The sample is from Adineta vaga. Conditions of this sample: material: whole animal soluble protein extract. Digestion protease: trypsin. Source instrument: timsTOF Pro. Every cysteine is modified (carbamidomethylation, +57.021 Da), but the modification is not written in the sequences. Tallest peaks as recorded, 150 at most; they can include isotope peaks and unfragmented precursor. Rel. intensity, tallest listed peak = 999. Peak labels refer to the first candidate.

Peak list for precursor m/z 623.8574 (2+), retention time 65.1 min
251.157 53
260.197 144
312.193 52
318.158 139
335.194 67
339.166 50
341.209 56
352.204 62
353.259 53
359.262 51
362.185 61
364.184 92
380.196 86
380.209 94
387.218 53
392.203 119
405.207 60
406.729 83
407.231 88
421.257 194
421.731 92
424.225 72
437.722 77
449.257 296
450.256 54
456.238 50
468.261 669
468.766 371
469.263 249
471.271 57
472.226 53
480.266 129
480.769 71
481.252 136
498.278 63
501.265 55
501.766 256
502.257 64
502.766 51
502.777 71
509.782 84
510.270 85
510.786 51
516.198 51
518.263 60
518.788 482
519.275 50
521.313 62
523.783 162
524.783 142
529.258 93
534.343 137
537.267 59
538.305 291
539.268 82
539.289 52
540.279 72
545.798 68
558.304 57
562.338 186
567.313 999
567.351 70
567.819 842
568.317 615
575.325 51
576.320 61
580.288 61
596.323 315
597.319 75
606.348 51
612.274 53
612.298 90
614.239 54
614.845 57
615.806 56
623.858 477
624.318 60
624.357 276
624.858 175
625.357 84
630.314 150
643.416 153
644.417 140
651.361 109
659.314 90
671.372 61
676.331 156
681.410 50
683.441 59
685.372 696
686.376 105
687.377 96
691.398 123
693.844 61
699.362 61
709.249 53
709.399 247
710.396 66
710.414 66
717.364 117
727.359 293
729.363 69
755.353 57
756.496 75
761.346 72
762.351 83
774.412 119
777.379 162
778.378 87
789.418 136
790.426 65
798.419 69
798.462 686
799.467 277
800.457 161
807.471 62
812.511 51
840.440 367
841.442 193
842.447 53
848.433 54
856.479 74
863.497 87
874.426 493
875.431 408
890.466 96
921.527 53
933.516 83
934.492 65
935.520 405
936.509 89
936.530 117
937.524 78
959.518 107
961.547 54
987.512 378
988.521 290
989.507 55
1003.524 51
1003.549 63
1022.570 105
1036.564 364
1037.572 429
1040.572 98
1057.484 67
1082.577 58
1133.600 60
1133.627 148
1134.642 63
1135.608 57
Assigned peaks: {"260.197": "y2", "312.193": "b3", "392.203": "internal-LFM", "421.257": "a4", "449.257": "b4", "468.261": "y7²⁺", "468.766": "y7²⁺+i", "509.782": "y8-H2O²⁺", "510.270": "y8-NH3²⁺", "518.788": "y8²⁺", "529.258": "internal-HLFM", "534.343": "a5", "538.305": "y4", "539.268": "internal-LFMF", "558.304": "y9-H2O²⁺", "562.338": "b5", "567.313": "y9²⁺", "567.819": "y9²⁺+i", "568.317": "y9²⁺+2i", "596.323": "internal-PTHLF", "614.845": "precursor-H2O²⁺", "623.858": "precursor²⁺", "624.357": "precursor²⁺+i", "624.858": "precursor²⁺+2i", "625.357": "precursor²⁺+3i", "681.410": "a6", "685.372": "y5", "686.376": "y5+i", "687.377": "y5+2i", "691.398": "b6-H2O", "709.399": "b6", "710.396": "b6+i", "727.359": "internal-PTHLFM", "798.462": "y6", "799.467": "y6+i", "840.440": "b7", "841.442": "b7+i", "842.447": "b7+2i", "935.520": "y7", "936.530": "y7+i", "959.518": "a8", "987.512": "b8", "988.521": "b8+i", "1036.564": "y8", "1037.572": "y8+i", "1082.577": "b9-H2O", "1133.627": "y9"}
Rank 1: IPTHLFMFIK
Probability correct: 99%
Molecular formula: C62H95N13O12S
Calculated monoisotopic mass: 1245.6944 Da
Precursor mass error: +4.7 ppm
Matched intensity: 58%
Backbone bonds with an ion: 8 of 9
Observed mass: 1245.700 Da
Stretches of unproven order: I9-K10